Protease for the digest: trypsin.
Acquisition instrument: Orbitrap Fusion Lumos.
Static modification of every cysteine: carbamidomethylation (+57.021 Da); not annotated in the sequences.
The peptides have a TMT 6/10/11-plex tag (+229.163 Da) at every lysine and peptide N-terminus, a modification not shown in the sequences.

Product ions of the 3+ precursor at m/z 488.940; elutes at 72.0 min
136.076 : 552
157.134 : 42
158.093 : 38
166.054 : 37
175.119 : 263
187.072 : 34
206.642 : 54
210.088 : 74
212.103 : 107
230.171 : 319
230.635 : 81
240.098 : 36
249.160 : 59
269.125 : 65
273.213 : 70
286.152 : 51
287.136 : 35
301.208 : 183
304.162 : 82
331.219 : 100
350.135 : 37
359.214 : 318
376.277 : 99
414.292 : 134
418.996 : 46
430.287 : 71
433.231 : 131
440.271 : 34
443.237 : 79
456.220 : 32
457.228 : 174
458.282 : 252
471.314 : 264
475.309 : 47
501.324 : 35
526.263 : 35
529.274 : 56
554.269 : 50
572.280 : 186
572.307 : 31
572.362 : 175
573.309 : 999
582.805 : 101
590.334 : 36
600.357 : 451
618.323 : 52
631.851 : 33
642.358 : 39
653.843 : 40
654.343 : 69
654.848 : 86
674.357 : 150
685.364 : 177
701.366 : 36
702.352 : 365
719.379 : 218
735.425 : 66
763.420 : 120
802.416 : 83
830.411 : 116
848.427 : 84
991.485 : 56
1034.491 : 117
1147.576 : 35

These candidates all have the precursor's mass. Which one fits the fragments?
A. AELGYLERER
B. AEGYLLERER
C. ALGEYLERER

C fits best.

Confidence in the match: confident
Peak labels:
175.119  y1+
304.162  y2+
230.635  y3++
433.231  y6++
526.263  y8++
582.805  y9++
301.208  b1+
414.292  b2+
471.314  b3+
600.357  b4+
763.420  b5+
158.093  y1-NH3+
286.152  y2-H2O+
287.136  y2-NH3+
443.237  y3-NH3+
572.280  y4-NH3+
685.364  y5-NH3+
848.427  y6-NH3+
1034.491  y8-NH3+
1147.576  y9-NH3+
273.213  a1+
572.362  a4+
735.425  a5+
187.072  GE internal
350.135  GEY internal
136.076  immonium Y
230.171  tag ion